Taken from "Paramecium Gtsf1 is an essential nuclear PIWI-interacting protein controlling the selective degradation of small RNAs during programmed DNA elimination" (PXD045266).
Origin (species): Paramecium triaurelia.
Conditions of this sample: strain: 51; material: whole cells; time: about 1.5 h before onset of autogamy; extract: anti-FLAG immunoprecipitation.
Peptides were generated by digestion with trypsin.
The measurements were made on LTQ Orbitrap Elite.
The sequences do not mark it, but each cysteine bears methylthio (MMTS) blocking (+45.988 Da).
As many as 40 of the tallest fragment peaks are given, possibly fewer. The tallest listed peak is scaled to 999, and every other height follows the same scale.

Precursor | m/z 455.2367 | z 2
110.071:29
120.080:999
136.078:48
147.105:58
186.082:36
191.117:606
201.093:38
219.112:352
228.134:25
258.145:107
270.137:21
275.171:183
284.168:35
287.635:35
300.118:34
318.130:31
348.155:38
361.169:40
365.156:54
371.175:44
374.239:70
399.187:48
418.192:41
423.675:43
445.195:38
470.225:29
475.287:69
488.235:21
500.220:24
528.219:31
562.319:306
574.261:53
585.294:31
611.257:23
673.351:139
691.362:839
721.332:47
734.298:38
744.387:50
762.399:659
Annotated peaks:
- 275.171: y2+ +QK
- 374.239: y3+ +V
- 475.287: y4+ +T
- 562.319: y5+ +S
- 691.362: y6+ +E
- 762.399: y7+ +A
- 219.112: b2+ +FA
- 348.155: b3+ +E
- 258.145: y2-NH3+
- 673.351: y6-H2O+
- 744.387: y7-H2O+
- 191.117: a2+
- 228.134: int. VQ
- 300.118: int. EST-H2O
- 318.130: int. EST
- 120.080: imm F
Hits:
  FAESTVQK (prob. 99%)
PTMs: none
Formula: C40H64N10O14
Precursor error: -1.6 ppm
Explained intensity: 83%
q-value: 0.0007
Precursor neutral mass: 908.459 Da